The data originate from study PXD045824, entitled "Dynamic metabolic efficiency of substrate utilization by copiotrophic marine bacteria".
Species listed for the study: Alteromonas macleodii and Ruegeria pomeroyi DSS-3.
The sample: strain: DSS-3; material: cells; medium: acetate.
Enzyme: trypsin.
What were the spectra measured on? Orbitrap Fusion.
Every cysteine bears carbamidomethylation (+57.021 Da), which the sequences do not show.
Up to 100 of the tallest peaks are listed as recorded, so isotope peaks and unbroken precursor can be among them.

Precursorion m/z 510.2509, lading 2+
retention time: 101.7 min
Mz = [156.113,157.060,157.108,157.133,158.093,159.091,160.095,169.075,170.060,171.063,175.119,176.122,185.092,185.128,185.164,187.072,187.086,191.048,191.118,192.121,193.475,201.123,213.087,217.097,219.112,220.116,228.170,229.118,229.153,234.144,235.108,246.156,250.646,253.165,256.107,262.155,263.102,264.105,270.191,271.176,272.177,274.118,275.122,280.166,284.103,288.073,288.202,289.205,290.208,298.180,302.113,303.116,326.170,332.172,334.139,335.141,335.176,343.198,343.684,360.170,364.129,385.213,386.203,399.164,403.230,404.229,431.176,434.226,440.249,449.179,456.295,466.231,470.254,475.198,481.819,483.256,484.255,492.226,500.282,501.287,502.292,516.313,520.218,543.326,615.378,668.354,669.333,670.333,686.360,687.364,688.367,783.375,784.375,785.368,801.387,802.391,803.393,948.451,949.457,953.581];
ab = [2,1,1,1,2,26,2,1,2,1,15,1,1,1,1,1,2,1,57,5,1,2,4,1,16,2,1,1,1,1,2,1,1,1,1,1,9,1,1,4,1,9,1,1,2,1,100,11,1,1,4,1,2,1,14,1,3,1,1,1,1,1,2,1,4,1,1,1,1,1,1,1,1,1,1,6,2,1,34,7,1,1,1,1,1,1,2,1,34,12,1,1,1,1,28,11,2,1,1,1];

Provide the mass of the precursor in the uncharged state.
1018.487 Da = 2 × (m/z − 1.00728).

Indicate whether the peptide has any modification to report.
No.

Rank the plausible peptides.
AFDWPDIR 99%

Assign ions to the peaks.
175.119  y1 +R
288.202  y2 +I
403.230  y3 +D
500.282  y4 +P
250.646  y4 2+
686.360  y5 +W
343.684  y5 2+
801.387  y6 +D
948.451  y7 +F
219.112  b2 +AF
334.139  b3 +D
520.218  b4 +W
157.108  y1-H2O
158.093  y1-NH3
270.191  y2-H2O
271.176  y2-NH3
386.203  y3-NH3
483.256  y4-NH3
668.354  y5-H2O
669.333  y5-NH3
783.375  y6-H2O
191.118  a2
492.226  a4
185.092  internal PD-CO
201.123  internal DI-CO
213.087  internal PD
229.118  internal DI
235.108  internal FD-CO
263.102  internal FD
274.118  internal DW-CO
302.113  internal DW
326.170  internal PDI
399.164  internal DWP
449.179  internal FDW
159.091  Imm-W
160.095  Imm-W isotope
176.122  y1 isotope
192.121  a2 isotope
220.116  b2 isotope
264.105  internal FD isotope
272.177  y2-NH3 isotope
275.122  internal DW-CO isotope
289.205  y2 isotope
290.208  y2 2nd isotope
303.116  internal DW isotope
335.141  b3 isotope
404.229  y3 isotope
484.255  y4-NH3 isotope
501.287  y4 isotope
502.292  y4 2nd isotope
670.333  y5-NH3 isotope
687.364  y5 isotope
688.367  y5 2nd isotope
784.375  y6-H2O isotope
802.391  y6 isotope
803.393  y6 2nd isotope
949.457  y7 isotope